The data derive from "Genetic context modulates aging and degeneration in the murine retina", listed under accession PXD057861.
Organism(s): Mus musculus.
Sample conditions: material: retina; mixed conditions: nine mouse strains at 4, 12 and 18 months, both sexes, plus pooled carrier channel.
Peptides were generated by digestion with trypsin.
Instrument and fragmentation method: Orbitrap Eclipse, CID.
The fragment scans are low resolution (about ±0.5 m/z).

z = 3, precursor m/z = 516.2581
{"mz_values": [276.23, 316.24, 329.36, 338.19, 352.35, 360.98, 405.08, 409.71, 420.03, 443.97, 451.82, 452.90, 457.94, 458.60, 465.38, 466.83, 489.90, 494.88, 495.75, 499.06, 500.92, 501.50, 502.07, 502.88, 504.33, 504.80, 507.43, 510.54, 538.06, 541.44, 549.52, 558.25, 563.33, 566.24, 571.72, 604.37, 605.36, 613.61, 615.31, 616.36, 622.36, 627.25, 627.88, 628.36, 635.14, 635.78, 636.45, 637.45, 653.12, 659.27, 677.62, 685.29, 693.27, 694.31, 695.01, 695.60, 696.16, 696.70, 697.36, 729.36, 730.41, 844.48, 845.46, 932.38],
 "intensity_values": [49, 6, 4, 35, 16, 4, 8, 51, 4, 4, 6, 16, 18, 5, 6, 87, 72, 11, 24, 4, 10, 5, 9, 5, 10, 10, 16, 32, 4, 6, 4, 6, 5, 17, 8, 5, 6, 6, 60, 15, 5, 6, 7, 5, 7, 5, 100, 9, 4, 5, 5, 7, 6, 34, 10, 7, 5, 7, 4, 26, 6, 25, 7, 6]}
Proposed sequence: [TMTpro]-C[Carbamidomethyl]THDNPLETR
Confidence: confident
PTMs: a TMTpro tag on the N-terminus and carbamidomethylation on C1 | Chemical formula: C57[13C]7H104N18[15N]2O22S | Calculated mass: 1545.7530 Da | Error: -0.4 ppm | Intensity explained: 53% | Backbone bonds with an ion: 6 of 9 | Precursor neutral mass: 1545.752 Da | Termini: one end was not made by the enzyme
Fragment assignments: 636.45 b(8)(2+) | 466.83 b(5)(2+) | 615.31 y(5) | 409.71 b(4)(2+) | 276.23 y(2) | 510.54 precursor-H2O(3+) | 729.36 y(6) | 844.48 y(7) | 566.24 b(2) | 352.35 b(3)(2+) | 616.36 y(5) M+1 | 405.08 y(3) | 571.72 b(7)(2+) | 845.46 y(7) M+1 | 685.29 b(3)-H2O | 932.38 b(5) | 730.41 y(6) M+1